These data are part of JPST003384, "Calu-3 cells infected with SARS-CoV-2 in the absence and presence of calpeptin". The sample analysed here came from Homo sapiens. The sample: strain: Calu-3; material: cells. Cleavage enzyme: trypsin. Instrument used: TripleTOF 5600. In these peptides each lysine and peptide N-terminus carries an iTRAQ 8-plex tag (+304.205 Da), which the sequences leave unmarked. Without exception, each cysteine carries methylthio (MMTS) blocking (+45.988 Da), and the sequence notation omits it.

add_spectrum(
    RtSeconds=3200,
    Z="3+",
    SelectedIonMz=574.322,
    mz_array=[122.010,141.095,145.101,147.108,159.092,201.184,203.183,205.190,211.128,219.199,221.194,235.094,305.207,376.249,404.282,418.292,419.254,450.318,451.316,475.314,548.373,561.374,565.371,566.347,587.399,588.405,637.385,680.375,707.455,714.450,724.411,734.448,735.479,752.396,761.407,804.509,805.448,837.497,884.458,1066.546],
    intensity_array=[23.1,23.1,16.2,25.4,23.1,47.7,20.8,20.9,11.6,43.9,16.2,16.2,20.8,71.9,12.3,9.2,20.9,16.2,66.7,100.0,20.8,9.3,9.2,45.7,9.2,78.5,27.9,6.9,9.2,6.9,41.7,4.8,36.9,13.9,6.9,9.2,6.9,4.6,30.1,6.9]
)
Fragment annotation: 376.25 [b(1)], 419.25 [y(5) 2+], 451.32 [y(1)], 475.31 [b(2)], 566.35 [y(2)], 588.41 [b(3)], 637.39 [y(3)], 724.41 [y(4)], 735.48 [b(4)], 837.50 [y(5)], 884.46 [b(5)]
Peptide matches:
* AVIFCLSADK: 99%
Explained intensity: 53%
Cleavages seen: 9 of 9
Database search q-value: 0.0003
Protein: Destrin (DSTN, P60981)
Taxon: Homo sapiens
Order not fixed by the main ion series: none